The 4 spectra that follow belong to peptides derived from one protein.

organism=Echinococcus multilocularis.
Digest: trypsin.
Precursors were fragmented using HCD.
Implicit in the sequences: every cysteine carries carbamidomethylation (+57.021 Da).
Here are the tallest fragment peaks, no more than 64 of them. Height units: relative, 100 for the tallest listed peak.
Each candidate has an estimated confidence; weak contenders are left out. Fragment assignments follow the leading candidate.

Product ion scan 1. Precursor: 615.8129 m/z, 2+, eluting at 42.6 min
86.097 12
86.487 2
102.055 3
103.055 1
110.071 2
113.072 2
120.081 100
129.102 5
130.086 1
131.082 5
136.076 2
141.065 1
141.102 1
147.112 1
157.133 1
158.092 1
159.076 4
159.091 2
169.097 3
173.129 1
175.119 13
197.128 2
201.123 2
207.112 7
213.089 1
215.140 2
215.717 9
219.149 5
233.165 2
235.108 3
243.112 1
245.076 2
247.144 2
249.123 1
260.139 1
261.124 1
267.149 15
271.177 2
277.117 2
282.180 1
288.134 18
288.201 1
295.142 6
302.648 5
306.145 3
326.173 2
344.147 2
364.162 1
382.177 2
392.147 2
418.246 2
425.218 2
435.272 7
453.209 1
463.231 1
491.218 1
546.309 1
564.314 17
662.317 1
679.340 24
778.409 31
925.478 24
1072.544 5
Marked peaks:
175.119 → y1 +R
288.201 → y2 +L
435.272 → y3 +F
564.314 → y4 +E
679.340 → y5 +D
778.409 → y6 +V
925.478 → y7 +F
1072.544 → y8 +F
159.076 → b2 +AS
306.145 → b3 +F
453.209 → b4 +F
158.092 → y1-NH3
271.177 → y2-NH3
418.246 → y3-NH3
662.317 → y5-NH3
141.065 → b2-H2O
288.134 → b3-H2O
131.082 → a2
425.218 → a4
207.112 → internal SF-CO
219.149 → internal FV-CO
235.108 → internal SF
245.076 → internal DE
247.144 → internal FV
249.123 → internal EF-CO
267.149 → internal FF-CO
277.117 → internal EF
295.142 → internal FF
344.147 → internal VDE
382.177 → internal SFF
392.147 → internal DEF
86.097 → imm(L/I)
102.055 → imm(E)
120.081 → imm(F)
Ranking:
1. ASFFVDEFLR	secure

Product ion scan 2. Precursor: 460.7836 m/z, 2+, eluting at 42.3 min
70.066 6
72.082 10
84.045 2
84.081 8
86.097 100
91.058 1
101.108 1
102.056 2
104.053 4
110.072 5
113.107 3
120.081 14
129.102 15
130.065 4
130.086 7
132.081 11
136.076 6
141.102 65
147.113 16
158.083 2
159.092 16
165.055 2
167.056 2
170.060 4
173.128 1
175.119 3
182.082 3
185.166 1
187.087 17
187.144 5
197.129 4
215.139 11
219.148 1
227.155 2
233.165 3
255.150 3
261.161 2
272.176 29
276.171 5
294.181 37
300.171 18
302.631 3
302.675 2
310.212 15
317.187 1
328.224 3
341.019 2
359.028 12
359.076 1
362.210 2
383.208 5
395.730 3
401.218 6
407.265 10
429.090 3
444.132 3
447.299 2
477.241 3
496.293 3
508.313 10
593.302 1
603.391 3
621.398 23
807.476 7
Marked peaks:
147.113 → y1 +K
294.181 → y2 +F
407.265 → y3 +I
508.313 → y4 +T
621.398 → y5 +L
807.476 → y6 +W
300.171 → b2 +LW
129.102 → y1-H2O
130.086 → y1-NH3
276.171 → y2-H2O
603.391 → y5-H2O
395.730 → y6-NH3²⁺
496.293 → b4-H2O
272.176 → a2
187.144 → internal LT-CO
197.129 → internal LT-H2O
215.139 → internal LT
233.165 → internal IF-CO
261.161 → internal IF
310.212 → internal LTI-H2O
328.224 → internal LTI
362.210 → internal TIF
383.208 → internal WLT-H2O
401.218 → internal WLT
84.081 → imm(K-NH3)
86.097 → imm(L/I)
101.108 → imm(K)
120.081 → imm(F)
159.092 → imm(W)
Ranking:
1. LWLTIFK	secure

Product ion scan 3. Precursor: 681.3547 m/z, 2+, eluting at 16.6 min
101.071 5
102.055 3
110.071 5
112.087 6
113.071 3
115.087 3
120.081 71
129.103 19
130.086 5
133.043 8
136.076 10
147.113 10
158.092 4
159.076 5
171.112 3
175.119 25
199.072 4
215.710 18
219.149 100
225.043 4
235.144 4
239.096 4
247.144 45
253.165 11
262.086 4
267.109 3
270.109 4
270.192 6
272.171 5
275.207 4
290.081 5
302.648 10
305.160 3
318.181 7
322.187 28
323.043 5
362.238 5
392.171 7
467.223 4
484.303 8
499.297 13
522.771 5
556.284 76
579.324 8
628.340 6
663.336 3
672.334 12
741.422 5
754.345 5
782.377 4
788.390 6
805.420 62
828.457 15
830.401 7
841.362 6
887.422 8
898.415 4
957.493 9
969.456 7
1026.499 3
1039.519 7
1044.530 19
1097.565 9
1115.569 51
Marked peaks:
147.113 → y1 +K
275.207 → y2 +K
362.238 → y3 +S
499.297 → y4 +H
628.340 → y5 +E
741.422 → y6 +L
828.457 → y7 +S
957.493 → y8 +E
1044.530 → y9 +S
522.771 → y9²⁺
1115.569 → y10 +A
247.144 → b2 +FV
318.181 → b3 +A
129.103 → y1-H2O
130.086 → y1-NH3
1097.565 → y10-H2O
219.149 → a2
159.076 → internal AS
171.112 → internal VA
267.109 → internal EH
467.223 → internal SLEH
102.055 → imm(E)
110.071 → imm(H)
120.081 → imm(F)
Ranking:
1. FVASESLEHSKK	secure

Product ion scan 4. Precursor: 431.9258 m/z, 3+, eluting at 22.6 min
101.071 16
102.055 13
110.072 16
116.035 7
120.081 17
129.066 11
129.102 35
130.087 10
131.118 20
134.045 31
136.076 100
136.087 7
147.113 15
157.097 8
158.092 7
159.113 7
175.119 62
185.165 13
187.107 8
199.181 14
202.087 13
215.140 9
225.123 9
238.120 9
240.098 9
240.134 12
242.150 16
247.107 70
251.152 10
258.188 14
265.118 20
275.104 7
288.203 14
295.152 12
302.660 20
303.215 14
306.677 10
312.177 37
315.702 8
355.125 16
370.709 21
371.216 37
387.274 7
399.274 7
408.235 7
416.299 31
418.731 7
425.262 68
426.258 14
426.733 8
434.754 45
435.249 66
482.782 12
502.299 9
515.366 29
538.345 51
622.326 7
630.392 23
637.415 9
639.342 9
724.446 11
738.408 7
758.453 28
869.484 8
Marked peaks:
175.119 → y1 +R
312.177 → y2 +H
425.262 → y3 +L
538.345 → y4 +I
637.415 → y5 +V
724.446 → y6 +S
158.092 → y1-NH3
295.152 → y2-NH3
408.235 → y3-NH3
240.134 → b2-NH3
120.081 → b2-H2O²⁺
639.342 → b6-H2O
738.408 → b7-H2O
101.071 → a1
102.055 → imm(E)
110.072 → imm(H)
Ranking:
1. QKEIASVILHR	secure
Further peaks fit a co-eluting peptide: EYLQQDVLRK [z=3] - y1 147.113, y2 303.215, y3 416.299, y4 515.366, y5 630.392, y6 758.453

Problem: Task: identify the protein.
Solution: Family C2 unassigned peptidase (C02 family) (EmuJ_000319100, A0A068XZA3).

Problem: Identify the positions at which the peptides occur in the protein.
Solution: QKEIASVILHR (53-63), FVASESLEHSKK (65-76), LWLTIFK (668-674), ASFFVDEFLR (749-758).

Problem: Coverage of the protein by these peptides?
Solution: The peptides cover 40 of the 763 residues, i.e. 5%.